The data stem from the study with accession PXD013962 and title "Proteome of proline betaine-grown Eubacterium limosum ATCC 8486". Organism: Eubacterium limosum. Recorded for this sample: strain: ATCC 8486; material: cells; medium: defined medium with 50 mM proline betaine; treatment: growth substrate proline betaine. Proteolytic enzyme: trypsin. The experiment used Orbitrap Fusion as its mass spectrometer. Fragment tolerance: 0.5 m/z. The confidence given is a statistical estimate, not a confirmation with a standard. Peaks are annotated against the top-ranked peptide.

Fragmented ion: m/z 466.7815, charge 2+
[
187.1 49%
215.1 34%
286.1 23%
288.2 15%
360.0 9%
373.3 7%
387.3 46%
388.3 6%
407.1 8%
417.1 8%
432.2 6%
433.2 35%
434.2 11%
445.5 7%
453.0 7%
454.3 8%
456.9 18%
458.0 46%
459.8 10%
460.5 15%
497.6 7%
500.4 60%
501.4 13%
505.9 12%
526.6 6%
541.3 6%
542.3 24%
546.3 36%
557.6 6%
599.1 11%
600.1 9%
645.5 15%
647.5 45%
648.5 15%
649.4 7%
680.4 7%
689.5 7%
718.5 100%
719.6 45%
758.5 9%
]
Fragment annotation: 187.1: a2, 215.1: b2, 286.1: b3, 288.2: y2, 360.0: y6^2, 387.3: y3, 388.3: y3 13C, 433.2: b4, 434.2: b4 13C, 458.0: precursor-18^2, 500.4: y4, 501.4: y4 13C, 546.3: b5, 645.5: b6, 647.5: y5, 648.5: y5 13C, 718.5: y6, 719.6: y6 13C, 758.5: b7
Best hit: DVAFIVIR
How sure: 0.99
Not ruled out: none in contention
Calculated mass: 931.5491 Da; Intensity explained: 76%; Backbone bonds with an ion: 6 of 7; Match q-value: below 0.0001; Order taken from the database: D1-V2